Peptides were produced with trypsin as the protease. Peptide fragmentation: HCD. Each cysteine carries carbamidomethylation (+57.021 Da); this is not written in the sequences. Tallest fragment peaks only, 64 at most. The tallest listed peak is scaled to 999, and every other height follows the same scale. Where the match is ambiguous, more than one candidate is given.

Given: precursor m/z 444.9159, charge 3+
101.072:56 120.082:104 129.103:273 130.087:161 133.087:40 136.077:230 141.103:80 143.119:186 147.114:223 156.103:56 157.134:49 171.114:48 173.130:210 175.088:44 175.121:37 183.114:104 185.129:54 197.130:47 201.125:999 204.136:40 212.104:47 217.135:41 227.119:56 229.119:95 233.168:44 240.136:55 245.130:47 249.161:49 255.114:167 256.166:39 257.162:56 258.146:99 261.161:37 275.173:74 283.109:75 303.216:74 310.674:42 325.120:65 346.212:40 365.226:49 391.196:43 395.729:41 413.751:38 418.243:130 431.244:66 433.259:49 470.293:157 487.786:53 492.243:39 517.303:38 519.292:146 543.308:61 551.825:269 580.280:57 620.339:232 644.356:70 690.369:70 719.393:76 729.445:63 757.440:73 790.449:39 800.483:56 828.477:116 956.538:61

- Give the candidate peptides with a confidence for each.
  NPFLAAVTTN[Deamidated]RK, probability 0.99

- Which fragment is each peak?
  129.103 y1-H2O, 620.339 y5, 147.114 y1, 130.087 y1-NH3, 519.292 y4, 418.243 y3, 120.082 immonium F, 303.216 y2, 431.244 y8++, 487.786 y9++, 212.104 b2, 310.674 y5++, 395.729 y7++, 790.449 y7, 256.166 LAA internal

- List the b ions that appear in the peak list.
  b2.

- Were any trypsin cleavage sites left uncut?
  No cut occurred after R11, so the count is 1.

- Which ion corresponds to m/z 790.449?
  For m/z 790.449, the assignment is y7: the last 7 residues (AVTTNRK), charge 1+.

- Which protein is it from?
  NADPH--cytochrome P450 reductase (POR, P16435), residues 280 to 291.